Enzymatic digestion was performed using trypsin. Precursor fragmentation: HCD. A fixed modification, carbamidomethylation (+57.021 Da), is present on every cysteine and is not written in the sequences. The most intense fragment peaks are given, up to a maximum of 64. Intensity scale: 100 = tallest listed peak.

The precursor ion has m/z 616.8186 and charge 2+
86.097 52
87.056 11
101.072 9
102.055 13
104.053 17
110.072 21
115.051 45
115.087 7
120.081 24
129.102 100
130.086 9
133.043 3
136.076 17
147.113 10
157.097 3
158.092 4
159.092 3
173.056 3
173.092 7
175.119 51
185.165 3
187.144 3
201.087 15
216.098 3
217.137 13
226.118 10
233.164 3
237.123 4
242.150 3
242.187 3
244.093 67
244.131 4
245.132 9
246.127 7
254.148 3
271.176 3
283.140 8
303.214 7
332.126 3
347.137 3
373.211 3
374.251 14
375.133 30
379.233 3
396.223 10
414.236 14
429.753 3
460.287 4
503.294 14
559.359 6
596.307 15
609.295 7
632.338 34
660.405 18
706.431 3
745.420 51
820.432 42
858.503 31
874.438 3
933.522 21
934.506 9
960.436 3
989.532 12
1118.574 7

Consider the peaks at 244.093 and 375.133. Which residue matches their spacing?
The step is 131.040; methionine (M) has residue mass 131.040 and matches it.

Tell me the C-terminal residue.
Arginine, symbol R.

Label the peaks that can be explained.
86.097 [L/I immonium] | 87.056 [a1] | 102.055 [E immonium] | 104.053 [M immonium] | 115.051 [b1] | 158.092 [y1-NH3] | 173.092 [int EA-CO] | 175.119 [y1] | 201.087 [int EA] | 216.098 [a2] | 217.137 [int ML-CO] | 244.093 [b2] | 245.132 [int ML] | 303.214 [y2] | 347.137 [a3] | 373.211 [y6²⁺] | 374.251 [y3] | 375.133 [b3] | 429.753 [y7²⁺] | 503.294 [y4] | 632.338 [y5] | 745.420 [y6] | 858.503 [y7] | 989.532 [y8] | 1118.574 [y9]

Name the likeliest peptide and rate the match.
1) [+43.0058]-AEMLLEEAKR 99%

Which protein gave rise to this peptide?
Laminin subunit beta-1 (LAMB1, P07942), residues 1571 to 1580.